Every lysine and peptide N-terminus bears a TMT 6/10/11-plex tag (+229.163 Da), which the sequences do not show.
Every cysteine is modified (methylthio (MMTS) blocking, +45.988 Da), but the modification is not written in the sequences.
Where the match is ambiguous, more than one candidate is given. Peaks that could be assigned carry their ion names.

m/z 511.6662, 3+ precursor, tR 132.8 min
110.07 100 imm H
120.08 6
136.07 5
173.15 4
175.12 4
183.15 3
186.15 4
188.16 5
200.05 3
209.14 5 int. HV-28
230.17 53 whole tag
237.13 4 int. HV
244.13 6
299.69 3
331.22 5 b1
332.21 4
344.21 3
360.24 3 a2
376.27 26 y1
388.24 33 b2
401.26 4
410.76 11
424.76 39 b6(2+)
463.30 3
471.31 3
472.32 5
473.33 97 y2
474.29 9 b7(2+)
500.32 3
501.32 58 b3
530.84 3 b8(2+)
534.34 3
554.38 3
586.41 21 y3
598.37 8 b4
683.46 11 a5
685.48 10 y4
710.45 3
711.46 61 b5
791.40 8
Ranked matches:
1. TGIPLHVLPK (0.99)
Chemical formula: C67[13C]8H127N15[15N]2O16 | Theoretical neutral mass: 1531.9856 Da | Precursor error: -5.7 ppm | Share of listed intensity explained: 85% | Bonds covered: 9 of 9 | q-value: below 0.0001 | Protein: Protein LTV1 homolog (Ltv1, Q68FR7) | Taxon: Rattus norvegicus | Measured neutral mass: 1531.977 Da | Order not fixed by the main ion series: none

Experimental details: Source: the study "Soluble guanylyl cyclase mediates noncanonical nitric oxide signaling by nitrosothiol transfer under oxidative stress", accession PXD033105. The study's record names Mus musculus and Rattus norvegicus. Peptides were generated by digestion with trypsin. Spectrometer: Q Exactive HF.